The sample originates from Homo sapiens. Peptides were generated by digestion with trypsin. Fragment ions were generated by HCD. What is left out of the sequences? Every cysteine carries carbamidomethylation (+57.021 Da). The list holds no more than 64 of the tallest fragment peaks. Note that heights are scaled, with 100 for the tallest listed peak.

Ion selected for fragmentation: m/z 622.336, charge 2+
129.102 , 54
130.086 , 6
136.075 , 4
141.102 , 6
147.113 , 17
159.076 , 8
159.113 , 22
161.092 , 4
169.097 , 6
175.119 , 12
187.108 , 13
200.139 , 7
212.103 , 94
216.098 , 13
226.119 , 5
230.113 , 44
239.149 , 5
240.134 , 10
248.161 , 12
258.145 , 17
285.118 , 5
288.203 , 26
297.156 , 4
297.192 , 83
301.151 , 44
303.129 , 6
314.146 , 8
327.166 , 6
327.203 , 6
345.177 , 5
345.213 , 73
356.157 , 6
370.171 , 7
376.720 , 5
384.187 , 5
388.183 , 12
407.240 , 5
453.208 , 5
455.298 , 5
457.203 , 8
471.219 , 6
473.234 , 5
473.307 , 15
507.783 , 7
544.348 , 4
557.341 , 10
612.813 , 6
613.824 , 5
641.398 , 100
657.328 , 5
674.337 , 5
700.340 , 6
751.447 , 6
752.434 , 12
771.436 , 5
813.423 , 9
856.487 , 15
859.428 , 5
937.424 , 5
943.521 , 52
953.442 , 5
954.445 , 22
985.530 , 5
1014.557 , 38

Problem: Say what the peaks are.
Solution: 147.113: y1, 248.161: y2, 345.213: y3, 473.307: y4, 544.348: y5, 641.398: y6, 856.487: y8, 943.521: y9, 1014.557: y10, 507.783: y10^2, 230.113: b2, 301.151: b3, 388.183: b4, 129.102: y1-H2O, 130.086: y1-NH3, 327.203: y3-H2O, 455.298: y4-H2O, 751.447: y7-H2O, 752.434: y7-NH3, 376.720: y7-NH3^2, 212.103: b2-H2O, 370.171: b4-H2O, 457.203: b5-H2O, 613.824: precursor-NH3^2, 141.102: int. PA-CO, 159.076: int. AS, 169.097: int. PA, 200.139: int. AK, 216.098: int. SQ, 226.119: int. QP, 240.134: int. VAS-H2O, 258.145: int. VAS, 285.118: int. SSQ-H2O, 297.156: int. QPA, 297.192: int. PAK, 303.129: int. SSQ, 345.177: int. VASS, 384.187: int. SQPA

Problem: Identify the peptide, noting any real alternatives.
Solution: [+43.0058]-SVASSQPAKPTK (0.99)

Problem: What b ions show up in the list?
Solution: b2, b3 and b4.

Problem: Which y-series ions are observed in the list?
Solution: y1, y2, y3, y4, y5, y6, y8, y9 and y10.

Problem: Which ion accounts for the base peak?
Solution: m/z 641.398 is due to y6, that is, the last 6 residues (PAKPTK), charge 1+.